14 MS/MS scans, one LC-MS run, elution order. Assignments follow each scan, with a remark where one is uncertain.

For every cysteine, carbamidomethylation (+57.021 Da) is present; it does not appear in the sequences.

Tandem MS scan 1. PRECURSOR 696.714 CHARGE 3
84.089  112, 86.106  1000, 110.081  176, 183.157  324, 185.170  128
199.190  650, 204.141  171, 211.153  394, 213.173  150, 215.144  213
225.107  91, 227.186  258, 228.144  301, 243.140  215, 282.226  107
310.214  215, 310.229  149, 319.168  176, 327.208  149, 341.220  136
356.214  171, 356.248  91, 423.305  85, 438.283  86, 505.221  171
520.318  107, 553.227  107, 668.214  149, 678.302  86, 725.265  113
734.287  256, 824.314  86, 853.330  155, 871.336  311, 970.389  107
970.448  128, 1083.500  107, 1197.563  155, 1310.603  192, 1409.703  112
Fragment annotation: 356.214 (b3), 505.221 (y5), 734.287 (y8), 853.330 (y9-H2O), 871.336 (y9), 1083.500 (y11), 1197.563 (y12), 1310.603 (y13), 1409.703 (y14)
Putative IDs:
1) IIELPLVINLVHGGDGEDGK - strong
PTMs: none
Source protein: D-alanine--D-alanine ligase (ddl, P56191)
Residues the ladder does not order: I1-E3, L4-L6, L10-V11, G13-D15, G16-K20

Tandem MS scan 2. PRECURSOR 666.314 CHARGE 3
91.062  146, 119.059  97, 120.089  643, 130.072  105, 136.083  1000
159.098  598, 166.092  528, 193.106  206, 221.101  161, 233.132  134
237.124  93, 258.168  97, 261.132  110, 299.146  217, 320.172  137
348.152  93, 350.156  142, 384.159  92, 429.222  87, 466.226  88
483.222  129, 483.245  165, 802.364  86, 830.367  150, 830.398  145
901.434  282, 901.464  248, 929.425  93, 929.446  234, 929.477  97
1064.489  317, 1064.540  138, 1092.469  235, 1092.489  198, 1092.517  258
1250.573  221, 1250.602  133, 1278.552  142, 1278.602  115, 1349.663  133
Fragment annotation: 237.124 (y2), 830.398 (b6), 901.464 (a7), 929.446 (b7), 1092.517 (b8), 1250.602 (a9), 1278.602 (b9)
Putative IDs:
1) YYRPYSVYWVYGYAF - strong
PTMs: none
Source protein: Hop family adhesin AlpB (alpB, A0A7K1P1C6)
Residues the ladder does not order: Y1-S6, V10-Y13, A14-F15

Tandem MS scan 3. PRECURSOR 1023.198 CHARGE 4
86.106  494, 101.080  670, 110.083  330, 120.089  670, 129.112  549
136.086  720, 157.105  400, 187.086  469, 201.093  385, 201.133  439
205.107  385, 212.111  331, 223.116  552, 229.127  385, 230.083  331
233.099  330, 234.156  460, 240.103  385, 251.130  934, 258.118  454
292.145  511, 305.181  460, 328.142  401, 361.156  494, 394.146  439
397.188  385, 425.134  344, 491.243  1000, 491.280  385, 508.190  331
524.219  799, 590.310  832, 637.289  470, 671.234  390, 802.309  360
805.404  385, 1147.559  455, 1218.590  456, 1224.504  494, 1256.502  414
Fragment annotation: 233.099 (b2), 305.181 (y3), 361.156 (b3), 491.243 (y5), 524.219 (b4), 590.310 (y6), 637.289 (b5), 805.404 (y8), 1147.559 (y11), 1218.590 (y12), 1224.504 (b10)
Putative IDs:
1) TMQYLYHDGDTYQFMDIESYEQIALNDSQVGEASK - strong
PTMs: none
Source protein: Elongation factor P (efp, P56004)
Residues the ladder does not order: T1-M2, Y6-D10, T11-I23, L25-D27, S28-Q29, G31-E32, A33-K35

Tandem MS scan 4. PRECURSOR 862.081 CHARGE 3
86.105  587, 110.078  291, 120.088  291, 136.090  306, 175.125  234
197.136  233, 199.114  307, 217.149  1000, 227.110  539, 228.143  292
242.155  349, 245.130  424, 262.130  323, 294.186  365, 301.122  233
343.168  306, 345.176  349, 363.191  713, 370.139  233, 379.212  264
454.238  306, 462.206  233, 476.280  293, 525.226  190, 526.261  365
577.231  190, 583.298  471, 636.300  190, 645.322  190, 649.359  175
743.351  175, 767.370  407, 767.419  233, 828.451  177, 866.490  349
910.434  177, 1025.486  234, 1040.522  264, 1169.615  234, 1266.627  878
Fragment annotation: 345.176 (int SSVA), 379.212 (y3), 583.298 (y5), 767.419 (y7), 866.490 (y8), 910.434 (b8-H2O), 1025.486 (b9-NH3), 1169.615 (y11), 1266.627 (y12)
Putative IDs:
1) LQLNDCALNFEPESSVALGFGFR - strong
PTMs: only the fixed ones
Source protein: Elongation factor 4 (lepA, O25122)
Residues the ladder does not order: L1-E11, E13-S15, A17-L18, G19-F20, G21-R23

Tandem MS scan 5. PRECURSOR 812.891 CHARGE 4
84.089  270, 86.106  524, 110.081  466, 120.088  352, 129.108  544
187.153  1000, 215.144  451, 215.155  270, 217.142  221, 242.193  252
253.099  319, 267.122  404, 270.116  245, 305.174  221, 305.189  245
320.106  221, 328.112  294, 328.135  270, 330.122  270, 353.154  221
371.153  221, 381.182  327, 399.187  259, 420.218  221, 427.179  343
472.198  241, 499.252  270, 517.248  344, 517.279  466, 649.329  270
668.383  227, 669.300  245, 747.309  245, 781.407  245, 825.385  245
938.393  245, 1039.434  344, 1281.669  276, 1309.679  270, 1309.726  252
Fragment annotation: 242.193 (a2), 747.309 (y7-NH3), 781.407 (b14 2+), 938.393 (y9), 1039.434 (y10), 1309.726 (b12)
Putative IDs:
1) IRPQTIAAEDTLHDMGIFSITSSDSQAMGR - weak

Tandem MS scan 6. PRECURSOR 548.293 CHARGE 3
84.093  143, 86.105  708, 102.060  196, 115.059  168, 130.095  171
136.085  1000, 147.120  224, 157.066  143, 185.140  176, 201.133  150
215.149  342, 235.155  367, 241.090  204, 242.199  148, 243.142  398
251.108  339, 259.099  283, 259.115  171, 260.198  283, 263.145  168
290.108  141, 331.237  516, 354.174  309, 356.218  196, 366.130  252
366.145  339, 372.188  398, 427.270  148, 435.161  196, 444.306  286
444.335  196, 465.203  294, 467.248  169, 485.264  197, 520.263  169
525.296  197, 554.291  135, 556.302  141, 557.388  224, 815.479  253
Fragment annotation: 260.198 (y2), 331.237 (y3), 366.130 (b3), 465.203 (b4), 815.479 (y7)
Putative IDs:
1) SDYVYSIEELIALK - strong
PTMs: none
Residues the ladder does not order: S1-Y3, Y5-I7, E8-I11, L13-K14

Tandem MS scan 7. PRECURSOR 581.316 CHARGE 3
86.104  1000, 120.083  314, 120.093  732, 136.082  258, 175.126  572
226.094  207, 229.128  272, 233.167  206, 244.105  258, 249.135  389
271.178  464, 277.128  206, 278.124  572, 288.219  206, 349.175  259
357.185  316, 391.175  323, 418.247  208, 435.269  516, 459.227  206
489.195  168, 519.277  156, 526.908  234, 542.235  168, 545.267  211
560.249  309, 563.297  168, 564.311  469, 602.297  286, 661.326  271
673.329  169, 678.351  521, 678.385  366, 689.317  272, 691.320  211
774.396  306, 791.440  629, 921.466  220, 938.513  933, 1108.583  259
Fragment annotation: 120.083 (immonium F), 271.178 (y2-NH3), 418.247 (y3-NH3), 435.269 (y3), 545.267 (b6-H2O), 564.311 (y4), 661.326 (y5-NH3), 673.329 (b8-H2O), 678.351 (y5), 774.396 (y6-NH3), 791.440 (y6), 921.466 (y7-NH3), 938.513 (y7)
Putative IDs:
1) YGGAITAGLFLNEFIR - strong
PTMs: none
Source protein: Cytosol aminopeptidase (pepA, O25294)
Residues the ladder does not order: Y1-L9, F14-R16

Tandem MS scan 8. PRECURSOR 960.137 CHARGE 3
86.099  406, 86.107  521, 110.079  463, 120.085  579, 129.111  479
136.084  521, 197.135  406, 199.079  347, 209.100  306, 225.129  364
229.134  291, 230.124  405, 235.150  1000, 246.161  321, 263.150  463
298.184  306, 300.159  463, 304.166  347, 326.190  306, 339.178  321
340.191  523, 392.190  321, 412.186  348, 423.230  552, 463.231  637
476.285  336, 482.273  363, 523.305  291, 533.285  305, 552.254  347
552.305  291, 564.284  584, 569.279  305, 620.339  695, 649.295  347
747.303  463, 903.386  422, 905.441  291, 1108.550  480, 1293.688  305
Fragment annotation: 86.099 (immonium L/I), 304.166 (y2), 747.303 (y6), 903.386 (y8)
Putative IDs:
1) IPVWVANFALANYGSGALMGVPACDER - weak

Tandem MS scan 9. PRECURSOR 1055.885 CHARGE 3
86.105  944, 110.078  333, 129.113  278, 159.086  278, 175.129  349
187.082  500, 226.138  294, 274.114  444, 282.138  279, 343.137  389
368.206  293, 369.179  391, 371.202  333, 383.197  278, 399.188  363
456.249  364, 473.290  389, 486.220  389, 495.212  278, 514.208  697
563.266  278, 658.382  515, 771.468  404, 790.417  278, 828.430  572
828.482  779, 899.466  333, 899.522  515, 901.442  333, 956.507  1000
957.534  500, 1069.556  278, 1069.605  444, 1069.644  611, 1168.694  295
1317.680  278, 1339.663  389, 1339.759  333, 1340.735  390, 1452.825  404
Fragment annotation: 473.290 (y4), 658.382 (y6), 771.468 (y7), 828.482 (y8), 899.522 (y9), 901.442 (b9), 1069.605 (y11), 1168.694 (y12), 1339.759 (y14), 1452.825 (y15)
Putative IDs:
1) DALNASSLEPSDVDSVILGNVLGAGLGQNIAR - strong
PTMs: none
Source protein: Acetyl CoA acetyltransferase (BCM300_00725, A0A238GUZ9)
Residues the ladder does not order: D1-E9, P10-I17, G19-N20, L22-G23, G27-Q28, N29-R32

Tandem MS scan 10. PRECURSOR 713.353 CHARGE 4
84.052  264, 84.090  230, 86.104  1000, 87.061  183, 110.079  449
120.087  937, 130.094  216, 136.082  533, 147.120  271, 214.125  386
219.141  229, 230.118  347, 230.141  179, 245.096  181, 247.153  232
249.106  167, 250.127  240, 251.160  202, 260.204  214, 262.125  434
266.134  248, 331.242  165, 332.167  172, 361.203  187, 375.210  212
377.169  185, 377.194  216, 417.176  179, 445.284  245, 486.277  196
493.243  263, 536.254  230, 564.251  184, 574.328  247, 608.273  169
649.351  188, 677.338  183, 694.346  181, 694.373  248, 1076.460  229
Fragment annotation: 445.284 (y4), 574.328 (y5), 677.338 (b6-NH3), 694.346 (b6), 1076.460 (y9)
Putative IDs:
1) VGIFNYITQFVNIHQEEEDENALK - weak

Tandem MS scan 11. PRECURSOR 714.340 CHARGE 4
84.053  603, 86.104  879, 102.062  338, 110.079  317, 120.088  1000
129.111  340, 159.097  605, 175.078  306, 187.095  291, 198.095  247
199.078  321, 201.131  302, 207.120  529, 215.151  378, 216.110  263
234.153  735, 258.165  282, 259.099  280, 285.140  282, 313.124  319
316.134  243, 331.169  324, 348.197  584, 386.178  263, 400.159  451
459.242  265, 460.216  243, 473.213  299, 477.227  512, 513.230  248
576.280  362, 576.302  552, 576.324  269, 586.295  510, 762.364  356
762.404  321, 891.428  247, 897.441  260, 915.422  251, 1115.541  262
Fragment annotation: 477.227 (y4), 513.230 (b5-H2O), 576.302 (y5), 762.364 (y6), 891.428 (y7), 1115.541 (y9-H2O)
Putative IDs:
1) DSQSLLSTHFLESFEELEWVENSK - weak

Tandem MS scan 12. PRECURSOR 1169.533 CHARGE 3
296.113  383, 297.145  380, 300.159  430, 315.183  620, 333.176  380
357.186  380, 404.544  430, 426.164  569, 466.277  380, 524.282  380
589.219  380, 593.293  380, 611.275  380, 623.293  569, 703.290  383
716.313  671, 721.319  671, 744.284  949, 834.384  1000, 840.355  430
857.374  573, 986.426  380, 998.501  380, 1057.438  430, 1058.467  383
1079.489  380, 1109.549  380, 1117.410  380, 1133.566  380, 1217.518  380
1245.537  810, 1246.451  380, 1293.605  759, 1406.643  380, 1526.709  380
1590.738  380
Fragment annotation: 333.176 (y3), 589.219 (b5-H2O), 721.319 (y6), 744.284 (b6), 840.355 (b7-NH3), 857.374 (b7), 1217.518 (a10), 1245.537 (b10), 1293.605 (y11)
Putative IDs:
1) DNETFHLMEQLATQGAEANISMQLIQMEGEK - weak

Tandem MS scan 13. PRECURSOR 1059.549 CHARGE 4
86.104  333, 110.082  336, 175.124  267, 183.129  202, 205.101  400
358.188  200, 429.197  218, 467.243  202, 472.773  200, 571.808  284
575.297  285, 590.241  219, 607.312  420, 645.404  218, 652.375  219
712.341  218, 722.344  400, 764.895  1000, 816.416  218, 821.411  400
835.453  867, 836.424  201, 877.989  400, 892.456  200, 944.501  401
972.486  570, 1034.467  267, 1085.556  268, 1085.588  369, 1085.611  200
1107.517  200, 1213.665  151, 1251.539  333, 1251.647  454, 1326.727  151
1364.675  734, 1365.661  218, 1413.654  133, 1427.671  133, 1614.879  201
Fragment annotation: 571.808 (b10 2+), 722.344 (y6), 764.895 (b14 2+), 821.411 (y7), 835.453 (b7), 877.989 (b16 2+), 892.456 (y8), 1085.588 (b9), 1326.727 (b12), 1364.675 (y13)
Putative IDs:
1) IRAPSFYHIGALSDILVGQYLADAVTVIGSTNAVFGEVDR - strong
PTMs: none
Source protein: NADH-quinone oxidoreductase subunit D (nuoD, O25853)
Residues the ladder does not order: I1-Y7, H8-I9, A11-L12, S13-D14, V17-V27, I28-N32, F35-R40

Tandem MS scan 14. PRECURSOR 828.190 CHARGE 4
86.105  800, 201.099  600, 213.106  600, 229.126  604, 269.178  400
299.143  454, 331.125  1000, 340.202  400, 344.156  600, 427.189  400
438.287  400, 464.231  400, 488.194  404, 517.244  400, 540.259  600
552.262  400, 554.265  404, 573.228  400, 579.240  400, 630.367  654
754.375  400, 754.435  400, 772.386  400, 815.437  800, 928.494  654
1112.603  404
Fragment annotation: 229.126 (y2-NH3), 331.125 (b3), 344.156 (int QTN), 427.189 (b4-NH3), 630.367 (y6), 754.375 (b7-H2O), 772.386 (b7), 815.437 (y8)
Putative IDs:
1) SNEITQVISLIDDIAEQTNLLALNAAIEAAR - weak

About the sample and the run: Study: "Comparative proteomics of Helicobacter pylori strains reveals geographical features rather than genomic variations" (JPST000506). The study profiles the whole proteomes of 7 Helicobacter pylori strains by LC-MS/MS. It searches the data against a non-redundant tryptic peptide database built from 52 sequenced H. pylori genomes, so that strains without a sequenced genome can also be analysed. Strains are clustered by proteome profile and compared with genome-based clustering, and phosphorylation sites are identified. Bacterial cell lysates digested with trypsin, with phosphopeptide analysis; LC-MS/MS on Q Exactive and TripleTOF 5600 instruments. The sample: organism: Helicobacter pylori. Digestion enzyme: trypsin.